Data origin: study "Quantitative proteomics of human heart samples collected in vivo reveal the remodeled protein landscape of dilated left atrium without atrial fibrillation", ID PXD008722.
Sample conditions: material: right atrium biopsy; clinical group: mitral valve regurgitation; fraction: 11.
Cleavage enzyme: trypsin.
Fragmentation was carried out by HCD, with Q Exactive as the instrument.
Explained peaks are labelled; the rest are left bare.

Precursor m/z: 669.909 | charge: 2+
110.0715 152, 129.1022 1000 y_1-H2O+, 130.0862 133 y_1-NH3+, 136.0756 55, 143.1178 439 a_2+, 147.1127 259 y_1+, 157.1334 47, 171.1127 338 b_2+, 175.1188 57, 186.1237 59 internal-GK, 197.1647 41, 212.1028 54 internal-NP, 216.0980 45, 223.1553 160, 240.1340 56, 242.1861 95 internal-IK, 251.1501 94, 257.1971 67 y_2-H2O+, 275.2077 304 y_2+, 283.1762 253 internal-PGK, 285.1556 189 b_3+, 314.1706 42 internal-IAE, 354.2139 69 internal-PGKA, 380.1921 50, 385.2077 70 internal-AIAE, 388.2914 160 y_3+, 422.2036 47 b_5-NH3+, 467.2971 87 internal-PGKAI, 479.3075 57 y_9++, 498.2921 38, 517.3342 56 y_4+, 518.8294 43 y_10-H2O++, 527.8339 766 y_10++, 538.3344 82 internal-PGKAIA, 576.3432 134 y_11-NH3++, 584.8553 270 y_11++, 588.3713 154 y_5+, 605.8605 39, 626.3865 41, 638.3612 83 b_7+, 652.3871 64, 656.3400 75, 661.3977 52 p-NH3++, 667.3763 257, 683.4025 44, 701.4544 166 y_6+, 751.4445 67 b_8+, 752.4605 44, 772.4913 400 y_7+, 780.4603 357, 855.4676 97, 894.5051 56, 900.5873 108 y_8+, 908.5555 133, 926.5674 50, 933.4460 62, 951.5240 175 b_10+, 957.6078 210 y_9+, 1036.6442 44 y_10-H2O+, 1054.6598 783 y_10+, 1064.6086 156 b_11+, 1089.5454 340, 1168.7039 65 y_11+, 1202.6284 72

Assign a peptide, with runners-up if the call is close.
1) GLNPGKAIAEIKK (prob. 99%)